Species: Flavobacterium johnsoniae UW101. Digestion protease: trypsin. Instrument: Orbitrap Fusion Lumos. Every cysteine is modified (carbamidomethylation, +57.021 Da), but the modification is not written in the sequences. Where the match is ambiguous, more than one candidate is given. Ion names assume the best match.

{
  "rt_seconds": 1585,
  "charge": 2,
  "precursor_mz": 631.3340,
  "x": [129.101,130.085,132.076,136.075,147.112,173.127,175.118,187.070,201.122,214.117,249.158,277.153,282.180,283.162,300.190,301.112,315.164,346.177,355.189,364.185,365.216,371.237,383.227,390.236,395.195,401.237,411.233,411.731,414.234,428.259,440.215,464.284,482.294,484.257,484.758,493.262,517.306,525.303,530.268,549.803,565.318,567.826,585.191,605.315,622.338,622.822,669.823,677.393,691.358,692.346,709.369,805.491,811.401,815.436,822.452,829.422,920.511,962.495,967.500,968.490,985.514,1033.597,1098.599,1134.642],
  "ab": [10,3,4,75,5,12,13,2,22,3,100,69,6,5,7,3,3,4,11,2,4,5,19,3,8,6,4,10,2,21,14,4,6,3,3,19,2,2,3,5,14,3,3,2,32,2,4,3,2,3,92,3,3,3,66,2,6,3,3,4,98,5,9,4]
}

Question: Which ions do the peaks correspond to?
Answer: 175.118 is y1, 371.237 is y3, 428.259 is y4, 565.318 is y5, 283.162 is y5^2, 622.338 is y6, 709.369 is y7, 355.189 is y7^2, 822.452 is y8, 411.731 is y8^2, 985.514 is y9, 493.262 is y9^2, 1098.599 is y10, 549.803 is y10^2, 277.153 is b2, 440.215 is b3, 411.233 is y4-17, 605.315 is y6-17, 691.358 is y7-18, 692.346 is y7-17, 967.500 is y9-18, 968.490 is y9-17, 484.257 is y9-18^2, 249.158 is a2, 622.822 is p-17^2, 173.127 is internal LS-28, 201.122 is internal LS, 346.177 is internal YLS-18, 364.185 is internal YLS, 390.236 is internal LYL, 136.075 is imm Y, 484.758 is y9-18^2 13C

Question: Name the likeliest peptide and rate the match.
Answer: YLYLSGHGPVR
Estimated confidence: 99%

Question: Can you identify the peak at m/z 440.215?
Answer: At m/z 440.215: b3, corresponding to the first 3 residues (YLY), charge 1+.

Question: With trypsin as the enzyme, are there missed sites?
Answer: Zero.

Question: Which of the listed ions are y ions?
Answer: y1, y3, y4, y5, y6, y7, y8, y9 and y10.